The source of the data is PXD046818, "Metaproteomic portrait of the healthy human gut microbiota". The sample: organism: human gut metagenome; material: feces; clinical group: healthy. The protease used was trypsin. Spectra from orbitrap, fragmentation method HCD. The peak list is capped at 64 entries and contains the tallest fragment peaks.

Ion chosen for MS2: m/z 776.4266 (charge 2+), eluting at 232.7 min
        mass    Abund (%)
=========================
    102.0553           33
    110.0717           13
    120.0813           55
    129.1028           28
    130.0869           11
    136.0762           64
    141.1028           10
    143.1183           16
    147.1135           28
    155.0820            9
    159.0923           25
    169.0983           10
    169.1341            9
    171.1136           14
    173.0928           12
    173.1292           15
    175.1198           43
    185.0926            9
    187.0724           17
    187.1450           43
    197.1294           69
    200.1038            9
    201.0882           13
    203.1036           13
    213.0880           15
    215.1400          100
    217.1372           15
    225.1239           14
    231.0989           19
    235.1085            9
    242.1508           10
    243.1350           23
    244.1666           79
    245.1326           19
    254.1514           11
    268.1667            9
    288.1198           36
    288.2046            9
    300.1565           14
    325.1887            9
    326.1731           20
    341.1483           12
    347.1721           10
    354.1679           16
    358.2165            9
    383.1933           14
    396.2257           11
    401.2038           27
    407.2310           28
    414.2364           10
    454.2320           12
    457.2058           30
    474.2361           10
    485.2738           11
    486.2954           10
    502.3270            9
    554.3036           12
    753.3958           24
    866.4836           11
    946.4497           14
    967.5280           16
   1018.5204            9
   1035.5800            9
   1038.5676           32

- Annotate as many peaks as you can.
  y1 (147.1135); y2 (244.1666); y3 (407.2310); y4 (554.3036); y7 (753.3958); y8 (866.4836); y9 (967.5280); y10 (1038.5676); b2 (215.1400); b4 (401.2038); y1-H2O (129.1028); y1-NH3 (130.0869); b2-H2O (197.1294); b3-H2O (326.1731); b4-H2O (383.1933); a2 (187.1450); int. GI-CO (143.1183); int. AT-H2O (155.0820); int. GI (171.1136); int. AT (173.0928); int. EG (187.0724); int. GAA (200.1038); int. TE-CO (203.1036); int. TE-H2O (213.0880); int. TE (231.0989); int. GIA (242.1508); int. TEG (288.1198); int. EGI (300.1565); int. GAAF (347.1721); imm E (102.0553); imm F (120.0813); imm Y (136.0762)

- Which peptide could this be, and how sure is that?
  LTEGIATLGAAFYPK [very high]